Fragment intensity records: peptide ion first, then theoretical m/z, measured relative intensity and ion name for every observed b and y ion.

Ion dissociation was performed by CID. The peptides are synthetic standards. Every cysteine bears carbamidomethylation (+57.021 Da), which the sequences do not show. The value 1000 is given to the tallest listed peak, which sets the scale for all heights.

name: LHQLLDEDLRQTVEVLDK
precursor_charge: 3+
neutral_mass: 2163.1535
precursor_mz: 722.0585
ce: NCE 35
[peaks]
(237.650, 2) = y4(2+)
(251.150, 138) = b2
(262.140, 15) = y2
(302.171, 4) = y5(2+)
(303.192, 3) = b5(2+)
(351.705, 7) = y6(2+)
(375.224, 16) = y3
(379.209, 90) = b3
(402.229, 5) = y7(2+)
(425.227, 26) = b7(2+)
(466.258, 18) = y8(2+)
(474.292, 31) = y4
(482.740, 17) = b8(2+)
(492.293, 40) = b4
(539.282, 17) = b9(2+)
(544.309, 33) = y9(2+)
(600.851, 639) = y10(2+)
(603.335, 37) = y5
(605.377, 61) = b5
(617.333, 72) = b10(2+)
(658.364, 168) = y11(2+)
(681.362, 81) = b11(2+)
(702.403, 78) = y6
(780.399, 106) = y13(2+)
(781.420, 34) = b13(2+)
(803.451, 19) = y7
(836.941, 170) = y14(2+)
(845.942, 208) = b14(2+)
(849.446, 33) = b7
(893.483, 267) = y15(2+)
(895.476, 29) = b15(2+)
(931.509, 24) = y8
(952.018, 47) = b16(2+)
(957.513, 1000) = y16(2+)
(964.473, 211) = b8
(1009.531, 87) = b17(2+)
(1077.557, 22) = b9
(1087.611, 9) = y9
(1200.695, 20) = y10
(1233.659, 31) = b10
(1315.722, 7) = y11
(1361.717, 4) = b11
(1444.764, 5) = y12
(1561.833, 3) = b13

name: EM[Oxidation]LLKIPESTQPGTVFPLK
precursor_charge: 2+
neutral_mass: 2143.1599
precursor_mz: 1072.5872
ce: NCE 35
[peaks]
(357.250, 21) = y3
(390.169, 26) = b3
(503.253, 33) = b4
(504.318, 40) = y4
(529.284, 1) = b9(2+)
(603.386, 5) = y5
(631.348, 21) = b5
(652.348, 10) = y12(2+)
(692.363, 1) = b12(2+)
(704.434, 4) = y6
(744.432, 234) = b6
(757.417, 8) = y14(2+)
(761.456, 4) = y7
(820.932, 2) = b15(2+)
(821.464, 33) = y15(2+)
(841.485, 4) = b7
(858.508, 140) = y8
(878.006, 26) = y16(2+)
(894.466, 7) = b16(2+)
(934.548, 18) = y17(2+)
(970.528, 15) = b8
(986.567, 13) = y9
(1057.560, 10) = b9
(1087.615, 16) = y10
(1158.608, 8) = b10
(1174.647, 45) = y11
(1286.666, 51) = b11
(1303.689, 14) = y12
(1383.719, 24) = b12
(1400.742, 1000) = y13
(1440.740, 4) = b13
(1513.826, 173) = y14
(1541.788, 5) = b14
(1640.856, 37) = b15
(1641.921, 66) = y15
(1755.005, 5) = y16
(1787.925, 36) = b16
(1868.089, 1) = y17
(1884.978, 3) = b17
(1998.062, 4) = b18

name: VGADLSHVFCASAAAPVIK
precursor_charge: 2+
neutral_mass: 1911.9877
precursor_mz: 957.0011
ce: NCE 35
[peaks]
(343.161, 11) = b4
(359.265, 9) = y3
(414.253, 1) = y9(2+)
(456.245, 435) = b5
(456.318, 435) = y4
(494.268, 3) = y10(2+)
(527.355, 117) = y5
(543.277, 14) = b6
(543.755, 14) = b10(2+)
(579.274, 11) = b11(2+)
(598.392, 70) = y6
(617.337, 11) = y12(2+)
(622.790, 8) = b12(2+)
(658.309, 26) = b13(2+)
(669.429, 81) = y7
(680.336, 240) = b7
(685.866, 111) = y13(2+)
(693.827, 50) = b14(2+)
(729.346, 124) = b15(2+)
(729.382, 124) = y14(2+)
(756.461, 137) = y8
(777.872, 50) = b16(2+)
(779.405, 583) = b8
(785.924, 136) = y15(2+)
(827.406, 178) = b17(2+)
(827.499, 178) = y9
(878.956, 52) = y17(2+)
(907.467, 47) = y18(2+)
(926.473, 197) = b9
(987.529, 245) = y10
(1086.504, 92) = b10
(1134.598, 1000) = y11
(1157.541, 139) = b11
(1233.666, 331) = y12
(1244.573, 63) = b12
(1315.610, 81) = b13
(1370.725, 262) = y13
(1386.647, 242) = b14
(1457.684, 787) = b15
(1457.757, 787) = y14
(1554.737, 6) = b16
(1570.841, 12) = y15
(1653.805, 57) = b17
(1685.868, 1) = y16
(1766.889, 28) = b18

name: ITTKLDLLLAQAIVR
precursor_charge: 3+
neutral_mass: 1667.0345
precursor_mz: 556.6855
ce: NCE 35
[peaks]
(175.119, 116) = y1
(215.139, 28) = b2
(222.644, 1) = b4(2+)
(274.187, 316) = y2
(279.186, 1) = b5(2+)
(293.687, 88) = y5(2+)
(316.187, 5) = b3
(329.206, 206) = y6(2+)
(336.700, 3) = b6(2+)
(385.748, 338) = y7(2+)
(387.271, 776) = y3
(393.242, 29) = b7(2+)
(442.290, 70) = y8(2+)
(444.282, 92) = b4
(449.784, 205) = b8(2+)
(458.309, 738) = y4
(498.832, 22) = y9(2+)
(506.326, 609) = b9(2+)
(541.845, 623) = b10(2+)
(557.366, 1) = b5
(586.367, 1000) = y5
(605.874, 300) = b11(2+)
(612.887, 8) = y11(2+)
(641.392, 660) = b12(2+)
(657.404, 805) = y6
(672.393, 98) = b6
(676.935, 16) = y12(2+)
(697.935, 304) = b13(2+)
(727.459, 164) = y13(2+)
(747.469, 580) = b14(2+)
(770.488, 330) = y7
(777.983, 39) = y14(2+)
(785.477, 237) = b7
(883.572, 10) = y8
(898.561, 684) = b8
(996.656, 15) = y9
(1011.645, 215) = b9
(1082.682, 77) = b10
(1111.683, 1) = y10
(1210.741, 2) = b11
(1281.778, 15) = b12

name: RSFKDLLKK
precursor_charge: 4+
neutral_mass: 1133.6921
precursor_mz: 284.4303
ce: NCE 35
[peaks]
(130.102, 122) = y3(3+)
(138.108, 12) = y2(2+)
(147.113, 134) = y1
(167.797, 2) = y4(3+)
(173.773, 9) = b4(3+)
(194.650, 32) = y3(2+)
(196.108, 8) = b3(2+)
(206.139, 4) = y5(3+)
(212.115, 10) = b5(3+)
(244.140, 117) = b2
(251.192, 732) = y4(2+)
(260.156, 31) = b4(2+)
(275.208, 307) = y2
(287.504, 1) = b7(3+)
(297.860, 30) = y7(3+)
(308.705, 482) = y5(2+)
(317.669, 1000) = b5(2+)
(326.871, 22) = y8(3+)
(330.203, 58) = b8(3+)
(374.211, 606) = b6(2+)
(388.292, 156) = y3
(391.209, 116) = b3
(430.753, 34) = b7(2+)
(446.287, 6) = y7(2+)
(489.803, 6) = y8(2+)
(494.801, 2) = b8(2+)
(501.376, 11) = y4
(519.304, 22) = b4
(616.403, 7) = y5
(634.331, 8) = b5
(747.415, 1) = b6

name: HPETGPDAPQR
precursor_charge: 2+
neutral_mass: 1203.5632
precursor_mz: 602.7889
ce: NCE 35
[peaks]
(175.119, 41) = y1
(235.119, 781) = b2
(303.178, 75) = y2
(310.145, 11) = b6(2+)
(342.177, 5) = y6(2+)
(364.162, 28) = b3
(367.659, 28) = b7(2+)
(400.230, 65) = y3
(421.212, 13) = y8(2+)
(451.704, 164) = b9(2+)
(465.209, 25) = b4
(471.267, 1000) = y4
(485.733, 106) = y9(2+)
(515.733, 70) = b10(2+)
(522.231, 90) = b5
(534.259, 788) = y10(2+)
(683.347, 49) = y6
(734.310, 716) = b7
(740.369, 118) = y7
(805.348, 66) = b8
(841.416, 279) = y8
(970.459, 687) = y9
(1030.459, 115) = b10
(1067.512, 156) = y10

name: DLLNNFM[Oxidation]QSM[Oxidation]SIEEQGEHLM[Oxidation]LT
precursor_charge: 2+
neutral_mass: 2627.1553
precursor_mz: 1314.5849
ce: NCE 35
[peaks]
(456.245, 6) = b4
(493.269, 3) = y4
(570.288, 43) = b5
(630.328, 119) = y5
(658.314, 3) = y11(2+)
(717.357, 133) = b6
(759.371, 30) = y6
(816.392, 419) = y7
(864.392, 84) = b7
(944.451, 117) = y8
(956.410, 65) = y16(2+)
(992.451, 139) = b8
(1029.944, 108) = y17(2+)
(1068.454, 72) = b18(2+)
(1073.493, 493) = y9
(1079.483, 130) = b9
(1086.966, 181) = y18(2+)
(1124.996, 37) = b19(2+)
(1143.987, 222) = y19(2+)
(1198.514, 279) = b20(2+)
(1200.529, 244) = y20(2+)
(1202.536, 1000) = y10
(1226.518, 161) = b10
(1255.056, 476) = b21(2+)
(1257.072, 277) = y21(2+)
(1315.620, 11) = y11